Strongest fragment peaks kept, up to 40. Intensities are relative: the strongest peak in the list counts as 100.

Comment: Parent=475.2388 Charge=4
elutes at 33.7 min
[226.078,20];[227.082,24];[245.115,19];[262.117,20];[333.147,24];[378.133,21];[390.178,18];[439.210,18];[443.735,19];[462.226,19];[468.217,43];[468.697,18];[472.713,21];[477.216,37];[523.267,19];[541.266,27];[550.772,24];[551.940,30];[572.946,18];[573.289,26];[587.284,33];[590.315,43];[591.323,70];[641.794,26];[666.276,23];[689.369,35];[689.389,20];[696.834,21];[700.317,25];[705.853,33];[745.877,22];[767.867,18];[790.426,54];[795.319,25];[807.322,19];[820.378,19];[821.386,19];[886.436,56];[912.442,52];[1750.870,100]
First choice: FNQVKDDFNTVKDEAK, 0.90
Molecular formula: C83H128N22O29
Precursor error: +2.3 ppm
Share of listed intensity explained: 34%
Backbone bonds with an ion: 7 of 15
Protein match: Gas vesicle protein (Fjoh_2313, A5FHH2)
Location: 73-88
Precursor neutral mass: 1896.926 Da
Residues the ladder does not order: V4-N9, D13-K16
Labelled peaks:
- 462.226: y4
- 590.315: y5
- 689.389: y6
- 790.426: y7
- 1750.870: y15
- 262.117: b2
- 390.178: b3
- 573.289: y5-NH3
- 443.735: y8-H2O²⁺
- 696.834: y12-NH3²⁺
- 745.877: y13-H2O²⁺
- 767.867: b13-NH3²⁺
- 378.133: DDF internal

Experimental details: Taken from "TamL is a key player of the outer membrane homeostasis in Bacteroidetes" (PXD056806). Sample from Flavobacterium johnsoniae. Sample conditions: medium: CYE medium. The proteins had been digested by trypsin. MS instrument: timsTOF Pro.